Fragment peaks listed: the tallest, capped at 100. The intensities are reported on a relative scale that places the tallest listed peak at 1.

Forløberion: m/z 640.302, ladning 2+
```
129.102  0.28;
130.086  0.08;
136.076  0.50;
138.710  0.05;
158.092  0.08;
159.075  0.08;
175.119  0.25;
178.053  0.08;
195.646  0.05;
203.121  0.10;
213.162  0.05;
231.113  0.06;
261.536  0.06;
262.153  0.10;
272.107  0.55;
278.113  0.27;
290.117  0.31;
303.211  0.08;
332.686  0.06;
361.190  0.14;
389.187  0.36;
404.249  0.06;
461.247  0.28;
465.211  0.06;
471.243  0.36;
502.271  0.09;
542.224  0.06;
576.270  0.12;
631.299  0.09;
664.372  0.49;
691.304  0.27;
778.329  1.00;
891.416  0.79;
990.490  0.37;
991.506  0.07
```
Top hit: ASMVLSDDAQSR - near certain, 99%
Formula: C50H86N16O21S; Calculated mass: 1278.5874 Da; Intensity explained: 64%; Cleavages seen: 9 of 11; From protein: Coactosin (DDB_G0277615, Q75JY8); Measured neutral mass: 1278.589 Da; Order not shown by the fragments: A1-S2, A9-Q10
Marked peaks: y1-NH3 at 158.092, b2 at 159.075, y1 at 175.119, VL internal at 213.162, y2 at 262.153, b3-H2O at 272.107, b3 at 290.117, a4 at 361.190, b4 at 389.187, y4 at 461.247, b5 at 502.271, y5 at 576.270, prec-H2O²⁺ at 631.299, y6 at 691.304, y7 at 778.329, y8 at 891.416, y9 at 990.490

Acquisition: Organism: Dictyostelium discoideum. Sample conditions: strain: AX3; genotype: wild type; treatment: immunoprecipitation with anti-O-Ser-fucose antibody; extract: anti-FOS immunoprecipitate. The protease used was trypsin. The mass spectrometer used was Q Exactive Plus, with HCD as the fragmentation method.